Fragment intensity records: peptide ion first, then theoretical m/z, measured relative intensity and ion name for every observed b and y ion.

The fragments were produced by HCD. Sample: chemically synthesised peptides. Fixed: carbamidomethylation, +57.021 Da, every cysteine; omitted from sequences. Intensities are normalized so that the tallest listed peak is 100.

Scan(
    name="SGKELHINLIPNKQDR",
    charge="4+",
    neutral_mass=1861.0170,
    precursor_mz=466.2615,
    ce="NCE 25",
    msms=[(145.06, 9, "b2"), (175.12, 17, "y1"), (209.61, 4, "y3(2+)"), (273.16, 4, "b3"), (273.65, 15, "y4(2+)"), (290.15, 11, "y2"), (326.67, 60, "b6(2+)"), (369.22, 12, "b10(3+)"), (379.20, 67, "y6(2+)"), (383.22, 17, "b7(2+)"), (402.20, 27, "b4"), (404.23, 21, "y10(3+)"), (418.20, 69, "y3"), (435.74, 13, "y7(2+)"), (440.24, 43, "b8(2+)"), (449.92, 13, "y11(3+)"), (482.28, 5, "b13(3+)"), (487.62, 63, "y12(3+)"), (492.29, 12, "y8(2+)"), (496.78, 100, "b9(2+)"), (515.28, 7, "b5"), (524.97, 11, "b14(3+)"), (530.63, 22, "y13(3+)"), (546.30, 18, "y4"), (549.31, 64, "y9(2+)"), (553.32, 43, "b10(2+)"), (563.31, 14, "b15(3+)"), (573.33, 25, "y14(3+)"), (592.34, 17, "y15(3+)"), (601.85, 4, "b11(2+)"), (605.85, 54, "y10(2+)"), (652.34, 34, "b6"), (658.87, 5, "b12(2+)"), (660.34, 8, "y5"), (722.92, 2, "b13(2+)"), (757.40, 44, "y6"), (992.55, 7, "b9"), (1105.64, 8, "b10")]
)

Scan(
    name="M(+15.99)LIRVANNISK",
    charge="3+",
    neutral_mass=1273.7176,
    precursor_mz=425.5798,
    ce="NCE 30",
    msms=[(147.11, 58, "y1"), (234.14, 83, "y2"), (261.13, 4, "b2"), (265.66, 10, "b4(2+)"), (347.23, 12, "y3"), (374.21, 4, "b3"), (407.73, 13, "b7(2+)"), (451.26, 26, "y8(2+)"), (461.27, 10, "y4"), (464.76, 7, "b8(2+)"), (507.81, 100, "y9(2+)"), (564.35, 44, "y10(2+)"), (575.31, 21, "y5"), (646.35, 10, "y6"), (745.42, 4, "y7"), (814.46, 3, "b7"), (928.50, 9, "b8")]
)

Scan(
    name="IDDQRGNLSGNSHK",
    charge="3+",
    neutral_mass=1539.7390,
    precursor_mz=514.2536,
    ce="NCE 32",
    msms=[(147.11, 3, "y1"), (229.12, 8, "b2"), (271.64, 1, "y5(2+)"), (284.17, 4, "y2"), (315.15, 3, "y6(2+)"), (344.15, 1, "b3"), (371.20, 2, "y3"), (371.70, 1, "y7(2+)"), (400.19, 3, "b7(2+)"), (456.73, 1, "b8(2+)"), (457.23, 1, "y9(2+)"), (485.25, 1, "y4"), (500.25, 1, "b9(2+)"), (535.28, 4, "y10(2+)"), (542.27, 11, "y5"), (599.31, 33, "y11(2+)"), (628.30, 1, "b5"), (629.29, 19, "b12(2+)"), (629.30, 19, "y6"), (656.82, 40, "y12(2+)"), (685.33, 1, "b6"), (697.82, 1, "b13(2+)"), (714.33, 100, "y13(2+)"), (742.38, 3, "y7"), (799.37, 11, "b7"), (856.43, 1, "y8"), (912.45, 2, "b8"), (913.45, 2, "y9")]
)

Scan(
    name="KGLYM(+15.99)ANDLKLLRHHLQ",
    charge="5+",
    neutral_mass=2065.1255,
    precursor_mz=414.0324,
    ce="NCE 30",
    msms=[(147.08, 88, "y1"), (186.12, 10, "b2"), (260.16, 34, "y2"), (299.21, 62, "b3"), (305.16, 4, "b5(2+)"), (345.69, 3, "y5(2+)"), (386.58, 42, "y9(3+)"), (397.22, 20, "y3"), (402.24, 8, "y6(2+)"), (424.92, 4, "y10(3+)"), (458.78, 62, "y7(2+)"), (462.27, 100, "b4"), (462.94, 6, "y11(3+)"), (486.62, 22, "y12(3+)"), (522.82, 54, "y8(2+)"), (534.28, 7, "y4"), (535.63, 7, "y13(3+)"), (579.37, 21, "y9(2+)"), (609.31, 4, "b5"), (636.88, 29, "y10(2+)"), (690.38, 9, "y5"), (693.90, 21, "y11(2+)"), (729.42, 14, "y12(2+)"), (803.46, 10, "y6"), (916.55, 11, "y7"), (1044.64, 3, "y8")]
)

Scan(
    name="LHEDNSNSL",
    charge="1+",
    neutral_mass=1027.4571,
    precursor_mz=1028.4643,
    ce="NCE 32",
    msms=[(251.15, 100, "b2"), (380.19, 65, "b3"), (495.22, 35, "b4"), (609.26, 24, "b5"), (696.29, 23, "b6"), (810.34, 25, "b7"), (897.37, 28, "b8"), (915.38, 38, "y8")]
)

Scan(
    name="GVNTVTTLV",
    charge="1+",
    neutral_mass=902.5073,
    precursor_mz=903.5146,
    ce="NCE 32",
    msms=[(157.10, 20, "b2"), (231.17, 11, "y2"), (271.14, 42, "b3"), (372.19, 100, "b4"), (471.26, 18, "b5")]
)

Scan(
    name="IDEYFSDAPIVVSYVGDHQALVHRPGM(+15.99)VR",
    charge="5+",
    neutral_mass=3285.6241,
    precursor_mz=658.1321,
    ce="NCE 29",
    msms=[(175.12, 5, "y1"), (229.12, 21, "b2"), (358.16, 18, "b3"), (434.73, 3, "y7(2+)"), (472.93, 5, "y12(3+)"), (484.27, 3, "y8(2+)"), (511.27, 2, "y13(3+)"), (521.22, 13, "b4"), (530.28, 14, "y14(3+)"), (540.81, 3, "y9(2+)"), (563.30, 23, "y15(3+)"), (575.30, 2, "y5"), (576.33, 5, "y10(2+)"), (617.65, 28, "y16(3+)"), (640.36, 11, "y11(2+)"), (646.66, 100, "y17(3+)"), (668.29, 9, "b5"), (679.69, 92, "y18(3+)"), (708.89, 17, "y12(2+)"), (712.71, 85, "y19(3+)"), (750.40, 22, "y20(3+)"), (766.40, 7, "y13(2+)"), (782.75, 37, "y21(3+)"), (794.91, 38, "y14(2+)"), (806.43, 6, "y22(3+)"), (844.44, 22, "y15(2+)"), (870.35, 20, "b7"), (925.98, 8, "y16(2+)"), (941.39, 21, "b8"), (969.49, 29, "y17(2+)"), (1019.03, 14, "y18(2+)"), (1038.44, 4, "b9"), (1068.56, 8, "y19(2+)"), (1151.53, 7, "b10")]
)

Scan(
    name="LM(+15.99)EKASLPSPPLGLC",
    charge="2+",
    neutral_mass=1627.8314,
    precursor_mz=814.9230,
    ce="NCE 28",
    msms=[(179.05, 36, "y1"), (261.13, 5, "b2"), (292.13, 11, "y2"), (349.15, 5, "y3"), (390.17, 5, "b3"), (462.24, 1, "y4"), (487.25, 1, "b9(2+)"), (518.26, 2, "b4"), (535.78, 4, "b10(2+)"), (559.29, 13, "y5"), (589.30, 4, "b5"), (640.85, 2, "b12(2+)"), (656.34, 100, "y6"), (669.36, 5, "b13(2+)"), (676.33, 7, "b6"), (725.90, 2, "b14(2+)"), (743.38, 4, "y7"), (789.42, 26, "b7"), (840.43, 22, "y8"), (886.47, 3, "b8"), (953.51, 4, "y9"), (973.50, 17, "b9"), (1070.56, 1, "b10"), (1111.58, 1, "y11"), (1239.68, 1, "y12"), (1280.69, 5, "b12"), (1368.72, 2, "y13"), (1450.80, 2, "b14")]
)

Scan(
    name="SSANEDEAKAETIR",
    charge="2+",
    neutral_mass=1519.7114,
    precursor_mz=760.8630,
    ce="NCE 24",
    msms=[(175.07, 6, "b2"), (175.12, 38, "y1"), (288.20, 5, "y2"), (360.15, 16, "b4"), (389.25, 32, "y3"), (489.19, 27, "b5"), (516.77, 7, "y9(2+)"), (518.29, 43, "y4"), (581.29, 16, "y10(2+)"), (589.33, 76, "y5"), (604.22, 22, "b6"), (638.31, 74, "y11(2+)"), (673.83, 100, "y12(2+)"), (717.43, 31, "y6"), (733.26, 8, "b7"), (788.46, 53, "y7"), (804.30, 10, "b8"), (917.51, 45, "y8"), (932.40, 9, "b9"), (1003.43, 8, "b10"), (1032.53, 65, "y9"), (1132.48, 25, "b11"), (1161.57, 21, "y10"), (1275.62, 9, "y11"), (1346.61, 14, "b13")]
)

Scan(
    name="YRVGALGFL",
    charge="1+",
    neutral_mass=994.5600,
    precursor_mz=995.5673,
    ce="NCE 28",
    msms=[(320.17, 51, "b2"), (547.30, 32, "b5"), (676.40, 52, "y7"), (864.47, 100, "b8")]
)

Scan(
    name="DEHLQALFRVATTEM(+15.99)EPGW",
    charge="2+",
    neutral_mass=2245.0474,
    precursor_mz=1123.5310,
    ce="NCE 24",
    msms=[(205.10, 4, "y1"), (262.12, 7, "y2"), (359.17, 99, "y3"), (382.14, 21, "b3"), (488.21, 15, "y4"), (495.22, 18, "b4"), (623.28, 14, "b5"), (635.25, 12, "y5"), (694.32, 14, "b6"), (764.29, 13, "y6"), (807.40, 14, "b7"), (865.34, 10, "y7"), (879.93, 10, "b15(2+)"), (944.45, 100, "b16(2+)"), (954.47, 10, "b8"), (966.39, 17, "y8"), (992.98, 13, "b17(2+)"), (1001.50, 15, "y17(2+)"), (1021.49, 26, "b18(2+)"), (1037.42, 8, "y9"), (1110.57, 10, "b9"), (1209.64, 12, "b10"), (1280.67, 23, "b11"), (1292.59, 6, "y11"), (1381.72, 7, "b12"), (1439.66, 5, "y12"), (1482.77, 5, "b13")]
)

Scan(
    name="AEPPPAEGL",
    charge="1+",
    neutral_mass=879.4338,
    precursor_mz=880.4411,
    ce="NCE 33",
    msms=[(132.10, 1, "y1"), (189.12, 1, "y2"), (201.09, 3, "b2"), (298.14, 8, "b3"), (318.17, 2, "y3"), (389.20, 1, "y4"), (395.19, 9, "b4"), (486.26, 16, "y5"), (492.25, 12, "b5"), (563.28, 1, "b6"), (583.31, 77, "y6"), (680.36, 100, "y7"), (692.33, 1, "b7")]
)

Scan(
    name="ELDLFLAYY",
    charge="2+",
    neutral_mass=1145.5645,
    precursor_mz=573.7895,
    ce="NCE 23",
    msms=[(182.08, 100, "y1"), (345.14, 69, "y2"), (618.31, 24, "b5"), (731.40, 14, "b6"), (802.43, 60, "b7"), (965.50, 26, "b8")]
)